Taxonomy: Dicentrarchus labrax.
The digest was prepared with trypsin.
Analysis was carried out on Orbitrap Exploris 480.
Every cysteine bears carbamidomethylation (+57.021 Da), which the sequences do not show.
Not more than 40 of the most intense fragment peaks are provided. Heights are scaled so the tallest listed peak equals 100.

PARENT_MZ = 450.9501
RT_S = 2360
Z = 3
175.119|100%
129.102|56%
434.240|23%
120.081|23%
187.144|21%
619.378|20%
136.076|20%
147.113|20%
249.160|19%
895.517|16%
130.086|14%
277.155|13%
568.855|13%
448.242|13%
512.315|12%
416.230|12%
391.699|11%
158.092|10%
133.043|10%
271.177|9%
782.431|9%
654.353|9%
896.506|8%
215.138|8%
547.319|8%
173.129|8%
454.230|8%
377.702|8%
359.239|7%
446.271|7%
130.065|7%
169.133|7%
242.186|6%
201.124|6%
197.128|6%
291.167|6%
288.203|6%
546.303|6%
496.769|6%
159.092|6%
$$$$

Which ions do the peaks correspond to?
y1-18 (129.102); y1-17 (130.086); Y immonium (136.076); y1 (147.113); a2 (187.144); b2-18 (197.128); b2 (215.138); y3 (291.167); y4 (454.230); y9^2+ (512.315); y10^2+ (568.855); y11^2+ (619.378); y6 (654.353); y7 (782.431); y8 (895.517)

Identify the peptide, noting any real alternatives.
{"LTLKLKSLYSGK": 0.99}

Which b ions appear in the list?
b2.

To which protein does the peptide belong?
Alpha-2-macroglobulin (LOC127362165, A0A8P4G730), residues 1350 to 1361; it is shared, with other genes numbering 1.